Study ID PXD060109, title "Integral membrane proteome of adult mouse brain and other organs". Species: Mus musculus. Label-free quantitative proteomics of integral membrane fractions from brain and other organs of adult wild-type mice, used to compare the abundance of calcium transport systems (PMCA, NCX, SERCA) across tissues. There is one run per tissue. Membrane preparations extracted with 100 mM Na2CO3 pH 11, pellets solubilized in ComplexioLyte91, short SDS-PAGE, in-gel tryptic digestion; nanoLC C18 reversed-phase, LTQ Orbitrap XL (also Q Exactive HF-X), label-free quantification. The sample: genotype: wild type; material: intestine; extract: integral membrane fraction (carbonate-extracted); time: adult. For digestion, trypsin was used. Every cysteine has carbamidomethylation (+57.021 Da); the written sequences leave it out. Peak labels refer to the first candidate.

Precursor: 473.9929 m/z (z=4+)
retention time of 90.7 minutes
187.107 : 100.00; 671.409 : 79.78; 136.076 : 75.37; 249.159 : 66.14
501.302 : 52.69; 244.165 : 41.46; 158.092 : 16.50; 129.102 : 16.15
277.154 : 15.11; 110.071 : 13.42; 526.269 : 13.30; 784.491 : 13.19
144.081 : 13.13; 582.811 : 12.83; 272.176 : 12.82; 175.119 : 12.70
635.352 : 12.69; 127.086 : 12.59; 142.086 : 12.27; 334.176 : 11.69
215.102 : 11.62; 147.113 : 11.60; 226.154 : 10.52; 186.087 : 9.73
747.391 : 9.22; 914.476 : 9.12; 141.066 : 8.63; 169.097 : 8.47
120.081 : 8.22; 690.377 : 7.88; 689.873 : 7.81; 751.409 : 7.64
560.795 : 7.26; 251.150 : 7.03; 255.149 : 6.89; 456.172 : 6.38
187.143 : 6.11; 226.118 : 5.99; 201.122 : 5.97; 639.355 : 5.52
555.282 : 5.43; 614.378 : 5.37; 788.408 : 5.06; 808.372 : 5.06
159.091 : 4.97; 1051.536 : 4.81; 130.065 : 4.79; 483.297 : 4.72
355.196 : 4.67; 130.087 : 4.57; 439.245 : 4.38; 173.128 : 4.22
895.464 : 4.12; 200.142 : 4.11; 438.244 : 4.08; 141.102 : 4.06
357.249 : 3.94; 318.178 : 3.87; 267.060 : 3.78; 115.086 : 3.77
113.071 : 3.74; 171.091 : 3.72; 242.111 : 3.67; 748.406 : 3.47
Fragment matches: 110.071 H immonium; 129.102 y1-H2O; 130.087 y1-NH3; 136.076 Y immonium; 147.113 y1; 187.107 a2; 215.102 b2; 226.154 y2-H2O; 244.165 y2; 357.249 y3; 526.269 y8++; 582.811 y9++; 639.355 y10++; 689.873 y11++; 690.377 y11++ isotope; 747.391 y12++; 751.409 y6; 914.476 y7; 1051.536 y8
Candidates:
1) DVNADTILHYHQELPK, probability 99%
PTMs: none; Molecular formula: C84H129N23O27; Theoretical neutral mass: 1891.9428 Da; Precursor mass error: -0.2 ppm; Intensity explained: 42%; Bond coverage: 11 of 15; From protein: Unconventional myosin-VIIb (Myo7b, Q99MZ6); Residues: 1900-1915; Protein's organism: Mus musculus; Neutral mass: 1891.942 Da